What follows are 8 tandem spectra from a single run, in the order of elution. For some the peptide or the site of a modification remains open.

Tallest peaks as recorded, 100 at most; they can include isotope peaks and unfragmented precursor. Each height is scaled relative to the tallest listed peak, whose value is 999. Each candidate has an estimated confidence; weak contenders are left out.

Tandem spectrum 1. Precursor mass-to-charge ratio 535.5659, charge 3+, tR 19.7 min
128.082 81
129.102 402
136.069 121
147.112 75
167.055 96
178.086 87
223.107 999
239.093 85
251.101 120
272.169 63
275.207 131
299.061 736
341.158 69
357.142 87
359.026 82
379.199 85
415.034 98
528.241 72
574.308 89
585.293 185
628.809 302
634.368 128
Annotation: 129.102 y(1)-H2O, 147.112 y(1), 223.107 a(2), 251.101 b(2), 275.207 y(2), 528.241 y(9)++, 585.293 y(11)-H3PO4++, 628.809 y(12)-H3PO4++
Top candidate: SYSPDGKES[Phospho]PSDKK
ID confidence: more likely than not, 80%
Runners-up: SYSPDGKESPS[Phospho]DKK (less likely, 5%)

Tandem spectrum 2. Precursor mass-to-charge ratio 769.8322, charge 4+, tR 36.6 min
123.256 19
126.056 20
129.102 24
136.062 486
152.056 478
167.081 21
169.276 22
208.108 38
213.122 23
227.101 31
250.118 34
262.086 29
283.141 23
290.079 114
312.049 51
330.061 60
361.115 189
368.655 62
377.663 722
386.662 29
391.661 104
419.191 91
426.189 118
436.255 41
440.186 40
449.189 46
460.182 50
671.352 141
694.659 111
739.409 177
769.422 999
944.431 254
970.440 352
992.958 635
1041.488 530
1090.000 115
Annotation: 129.102 y(1)-H2O, 262.086 a(2), 290.079 b(2), 361.115 b(3), 460.182 b(4), 694.659 y(19)+++, 944.431 y(17)++, 970.440 y(9), 992.958 y(18)++, 1041.488 y(19)++, 1090.000 y(20)++
Top candidate: C[Carbamidomethyl]EAVSSS[Phospho]PPPPPC[Carbamidomethyl]AQNPLHPSPSHSAC[Carbamidomethyl]K
ID confidence: about even, 60%
Runners-up: C[Carbamidomethyl]EAVSS[Phospho]SPPPPPC[Carbamidomethyl]AQNPLHPSPSHSAC[Carbamidomethyl]K (less likely, 15%); C[Carbamidomethyl]EAVS[Phospho]SSPPPPPC[Carbamidomethyl]AQNPLHPSPSHSAC[Carbamidomethyl]K (less likely, 10%)

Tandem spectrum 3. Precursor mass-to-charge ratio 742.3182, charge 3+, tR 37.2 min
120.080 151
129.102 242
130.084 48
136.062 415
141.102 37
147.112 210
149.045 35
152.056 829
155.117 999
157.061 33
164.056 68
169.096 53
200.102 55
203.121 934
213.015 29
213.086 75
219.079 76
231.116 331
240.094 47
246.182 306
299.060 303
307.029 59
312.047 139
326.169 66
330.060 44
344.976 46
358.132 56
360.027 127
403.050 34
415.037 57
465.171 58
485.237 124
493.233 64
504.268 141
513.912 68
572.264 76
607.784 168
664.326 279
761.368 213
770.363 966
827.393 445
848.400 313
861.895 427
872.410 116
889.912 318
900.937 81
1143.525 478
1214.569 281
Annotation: 129.102 y(1)-H2O, 130.084 y(1)-NH3, 147.112 y(1), 203.121 a(2), 213.086 internal-PD, 231.116 b(2), 246.182 y(2), 326.169 internal-PDL, 493.233 y(9)++, 504.268 y(4), 572.264 y(11)++, 607.784 y(12)++, 664.326 y(13)++, 761.368 y(7), 770.363 y(15)++, 827.393 y(16)++, 848.400 y(8), 861.895 y(17)-H2O++, 1143.525 y(11), 1214.569 y(12)
Top candidate: VMS[Phospho]SSNPDLAGTHSAADEEVK
ID confidence: about even, 40%
Runners-up: VMSSS[Phospho]NPDLAGTHSAADEEVK (less likely, 30%); VMSS[Phospho]SNPDLAGTHSAADEEVK (less likely, 25%)

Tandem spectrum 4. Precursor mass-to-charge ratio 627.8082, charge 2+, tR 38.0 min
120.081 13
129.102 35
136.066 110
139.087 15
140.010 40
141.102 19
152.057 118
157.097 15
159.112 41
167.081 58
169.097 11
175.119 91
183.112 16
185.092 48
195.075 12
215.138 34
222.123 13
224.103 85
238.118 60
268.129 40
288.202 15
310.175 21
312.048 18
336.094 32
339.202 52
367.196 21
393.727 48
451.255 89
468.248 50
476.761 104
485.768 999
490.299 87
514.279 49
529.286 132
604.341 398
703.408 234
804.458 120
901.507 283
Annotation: 159.112 a(2), 169.097 b(2)-H2O, 175.119 y(1), 215.138 internal-TL, 288.202 y(2), 336.094 b(3)-H2O, 393.727 y(7)-H2O++, 451.255 y(8)++, 485.768 y(9)-H3PO4++, 490.299 y(4), 529.286 y(10)-H3PO4++, 604.341 y(5), 703.408 y(6), 804.458 y(7), 901.507 y(8)
Top candidate: VSS[Phospho]PTVNTTLR
ID confidence: highly likely, 95%
Runners-up: nothing close
Molecular formula: C49H88N15O21P | Cleavages seen: 7 of 10

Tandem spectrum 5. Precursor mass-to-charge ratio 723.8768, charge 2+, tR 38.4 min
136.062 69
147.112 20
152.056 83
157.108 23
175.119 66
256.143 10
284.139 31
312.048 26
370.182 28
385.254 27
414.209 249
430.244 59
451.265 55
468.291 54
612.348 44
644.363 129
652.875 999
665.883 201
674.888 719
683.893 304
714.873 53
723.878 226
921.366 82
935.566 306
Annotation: 157.108 y(1)-H2O, 175.119 y(1), 414.209 b(4)-H3PO4, 451.265 y(4)-NH3, 468.291 y(4), 612.348 y(6), 674.888 precursor-H3PO4++, 714.873 precursor-H2O++, 723.878 precursor++, 935.566 y(9)
Top candidate: RSTS[Phospho]PIIGSPPVR
ID confidence: more likely than not, 75%
Runners-up: RS[Phospho]TSPIIGSPPVR (less likely, 10%)

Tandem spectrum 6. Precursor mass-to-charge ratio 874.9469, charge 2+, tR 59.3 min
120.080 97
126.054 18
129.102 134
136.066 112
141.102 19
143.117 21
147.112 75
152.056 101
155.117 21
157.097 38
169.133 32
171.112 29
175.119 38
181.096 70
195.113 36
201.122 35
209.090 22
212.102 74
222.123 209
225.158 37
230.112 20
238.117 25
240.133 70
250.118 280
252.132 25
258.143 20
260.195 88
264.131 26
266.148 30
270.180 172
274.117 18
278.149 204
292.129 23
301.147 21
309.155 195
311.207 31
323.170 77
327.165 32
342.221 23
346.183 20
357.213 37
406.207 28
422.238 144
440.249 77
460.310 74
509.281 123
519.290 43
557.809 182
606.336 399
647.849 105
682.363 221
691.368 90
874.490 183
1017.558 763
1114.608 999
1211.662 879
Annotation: 129.102 a(2), 143.117 internal-GL-CO, 147.112 y(1), 157.097 b(2), 171.112 internal-GL, 195.113 internal-PP, 201.122 internal-LS, 240.133 internal-GLS-H2O, 258.143 internal-GLS, 260.195 y(2), 266.148 internal-PPA, 270.180 b(3), 357.213 b(4), 440.249 b(5)-H3PO4, 460.310 y(4), 509.281 y(9)++, 557.809 y(10)++, 606.336 y(11)++, 647.849 y(12)-H3PO4++, 691.368 y(13)-H3PO4++, 1017.558 y(9), 1114.608 y(10), 1211.662 y(11)
Top candidate: VGLST[Phospho]PPPPAYESIIK
ID confidence: almost certain, 98%
Runners-up: nothing close
Molecular formula: C78H126N17O26P | Cleavages seen: 9 of 15 | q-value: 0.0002

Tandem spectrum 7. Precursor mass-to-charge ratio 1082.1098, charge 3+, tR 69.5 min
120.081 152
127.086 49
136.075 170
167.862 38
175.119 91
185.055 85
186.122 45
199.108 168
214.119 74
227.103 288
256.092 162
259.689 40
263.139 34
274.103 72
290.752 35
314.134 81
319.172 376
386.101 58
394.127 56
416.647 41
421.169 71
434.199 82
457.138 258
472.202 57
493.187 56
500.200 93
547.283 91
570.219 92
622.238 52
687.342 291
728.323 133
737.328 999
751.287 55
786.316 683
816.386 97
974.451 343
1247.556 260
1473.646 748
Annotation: 120.081 imm(F), 136.075 imm(Y), 175.119 y(1), 185.055 b(2)-H2O, 186.122 internal-VN-CO, 199.108 internal-PE-CO, 214.119 internal-VN, 227.103 internal-PE, 256.092 b(3)-H2O, 263.139 internal-YV, 274.103 b(3), 314.134 internal-PES, 319.172 y(3), 394.127 internal-DDY, 421.169 b(4), 434.199 y(4), 500.200 internal-PESGE, 547.283 y(5), 687.342 y(7)-H3PO4, 737.328 y(15)-H3PO4++, 786.316 y(15)++, 816.386 y(8)-H3PO4, 974.451 y(10)-H3PO4, 1247.556 y(13)-H3PO4, 1473.646 y(15)-H3PO4
Top candidate: DSAFSMESIDDYVNVPESGESAEAS[Phospho]LDGSR
ID confidence: highly likely, 90%
Runners-up: nothing close
Molecular formula: C130H199N34O59PS | Cleavages seen: 7 of 29

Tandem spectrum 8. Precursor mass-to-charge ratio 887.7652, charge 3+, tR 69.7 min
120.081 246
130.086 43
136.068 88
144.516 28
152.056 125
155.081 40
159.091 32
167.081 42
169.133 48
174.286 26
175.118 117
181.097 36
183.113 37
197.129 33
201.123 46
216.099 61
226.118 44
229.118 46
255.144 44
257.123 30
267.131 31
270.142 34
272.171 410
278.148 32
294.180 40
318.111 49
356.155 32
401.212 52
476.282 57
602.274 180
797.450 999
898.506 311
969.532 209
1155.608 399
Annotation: 169.133 internal-PV-CO, 175.118 y(1), 183.113 internal-LS-H2O, 197.129 internal-PV, 201.123 internal-LS, 216.099 b(2), 229.118 internal-EV, 255.144 y(2)-NH3, 270.142 internal-ATP, 272.171 y(2), 294.180 internal-PPV, 318.111 internal-MGE, 356.155 b(4)-H2O, 401.212 y(3), 602.274 b(6), 797.450 y(7), 898.506 y(8), 969.532 y(9), 1155.608 y(11)
Top candidate: TNSAEVT[Phospho]PPVLSVMGEATPVSIEPR
ID confidence: about even, 50%
Runners-up: TNSAEVTPPVLS[Phospho]VMGEATPVSIEPR (about even, 40%)

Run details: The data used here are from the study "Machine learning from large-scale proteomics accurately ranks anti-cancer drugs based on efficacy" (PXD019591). Sample organism: Homo sapiens. Proteomic and phosphoproteomic profiling of a panel of AML, esophageal and hepatocellular carcinoma cell lines, each grown in three independent cultures, to train a machine learning model that ranks anti-cancer drugs by efficacy. Runs are basal profiles without drug treatment. The peptides result from digestion with trypsin. Instrument = Q Exactive Plus.